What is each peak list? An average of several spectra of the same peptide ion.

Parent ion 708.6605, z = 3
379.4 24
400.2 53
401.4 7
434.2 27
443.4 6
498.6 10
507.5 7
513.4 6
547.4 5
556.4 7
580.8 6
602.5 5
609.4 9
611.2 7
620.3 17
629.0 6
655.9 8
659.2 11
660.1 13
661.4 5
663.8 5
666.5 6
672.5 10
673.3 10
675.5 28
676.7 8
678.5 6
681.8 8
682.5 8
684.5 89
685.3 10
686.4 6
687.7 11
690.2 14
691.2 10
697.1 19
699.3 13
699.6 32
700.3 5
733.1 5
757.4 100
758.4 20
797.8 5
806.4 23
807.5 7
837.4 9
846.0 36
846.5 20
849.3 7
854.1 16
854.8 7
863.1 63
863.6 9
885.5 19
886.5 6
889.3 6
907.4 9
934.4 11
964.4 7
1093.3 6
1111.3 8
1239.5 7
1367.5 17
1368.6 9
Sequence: TGM(+15.99)QPQM(+15.99)TGFQQPM(+15.99)IPQR
Estimated probability: 0.99
Molecular formula: C88H142N26O29S3
Monoisotopic mass: 2122.9598 Da
Share of listed intensity explained: 69%
Bonds covered: 9 of 17
Protein: Actin cytoskeleton-regulatory complex protein pan1 (pan1, Q10172)
Location: 427-444
Organism: Schizosaccharomyces pombe
Annotation:
379.4 24 y6^2
400.2 53 y3
401.4 7 y3 M+1
434.2 27 b4
443.4 6 y7^2
498.6 10 unassigned
507.5 7 y8^2
513.4 6 y4
547.4 5 b10-H2O^2
556.4 7 b10^2
580.8 6 y9^2
602.5 5 unassigned
609.4 9 y10^2
611.2 7 b11-H2O^2
620.3 17 b11^2
629.0 6 unassigned
655.9 8 unassigned
659.2 11 b6
660.1 13 y11^2 or y5
661.4 5 unassigned
663.8 5 unassigned
666.5 6 unassigned
672.5 10 unassigned
673.3 10 unassigned
675.5 28 b12-H2O^2
676.7 8 unassigned
678.5 6 unassigned
681.8 8 unassigned
682.5 8 unassigned
684.5 89 b12^2
685.3 10 unassigned
686.4 6 unassigned
687.7 11 unassigned
690.2 14 unassigned
691.2 10 unassigned
697.1 19 unassigned
699.3 13 unassigned
699.6 32 unassigned
700.3 5 unassigned
733.1 5 unassigned
757.4 100 y6
758.4 20 y6 M+1
797.8 5 unassigned
806.4 23 b7 or b14^2
807.5 7 unassigned
837.4 9 unassigned
846.0 36 y14^2
846.5 20 unassigned
849.3 7 unassigned
854.1 16 b15-H2O^2
854.8 7 unassigned
863.1 63 b15^2
863.6 9 unassigned
885.5 19 y7
886.5 6 y7 M+1
889.3 6 b8-H2O
907.4 9 b8
934.4 11 unassigned
964.4 7 b9
1093.3 6 unassigned
1111.3 8 b10
1239.5 7 b11
1367.5 17 b12
1368.6 9 b12 M+1

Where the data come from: The material is from Schizosaccharomyces pombe. Ion dissociation was performed by CID. Expect fragment mass errors of up to 0.5 m/z.